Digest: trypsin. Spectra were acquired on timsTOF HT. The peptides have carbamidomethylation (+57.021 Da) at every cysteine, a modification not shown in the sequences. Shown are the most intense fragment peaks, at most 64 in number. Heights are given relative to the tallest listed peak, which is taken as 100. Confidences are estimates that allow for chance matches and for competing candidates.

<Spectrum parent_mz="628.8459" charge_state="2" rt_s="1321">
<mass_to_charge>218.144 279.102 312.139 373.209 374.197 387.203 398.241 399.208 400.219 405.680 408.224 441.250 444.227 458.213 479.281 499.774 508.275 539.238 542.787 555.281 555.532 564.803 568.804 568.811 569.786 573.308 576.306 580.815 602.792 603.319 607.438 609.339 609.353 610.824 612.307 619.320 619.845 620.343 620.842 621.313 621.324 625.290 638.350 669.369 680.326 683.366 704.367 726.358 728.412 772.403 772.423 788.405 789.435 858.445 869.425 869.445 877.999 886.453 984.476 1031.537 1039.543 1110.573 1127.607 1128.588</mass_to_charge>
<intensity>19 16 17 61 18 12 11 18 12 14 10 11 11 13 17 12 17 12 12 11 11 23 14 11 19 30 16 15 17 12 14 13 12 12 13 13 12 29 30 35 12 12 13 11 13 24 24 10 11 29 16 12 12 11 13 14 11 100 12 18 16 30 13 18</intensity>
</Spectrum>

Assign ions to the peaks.
y9 = 1031.537; y10 = 1128.588; y10^2 = 564.803; b4 = 441.250; b6 = 683.366; b9 = 1039.543; b10 = 1110.573; y7-NH3^2 = 400.219; p-H2O^2 = 619.845; p-NH3^2 = 620.343; p-NH3^2 isotope = 620.842

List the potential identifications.
KPTNIELENAK
Confidence: 99%

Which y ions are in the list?
y9 and y10.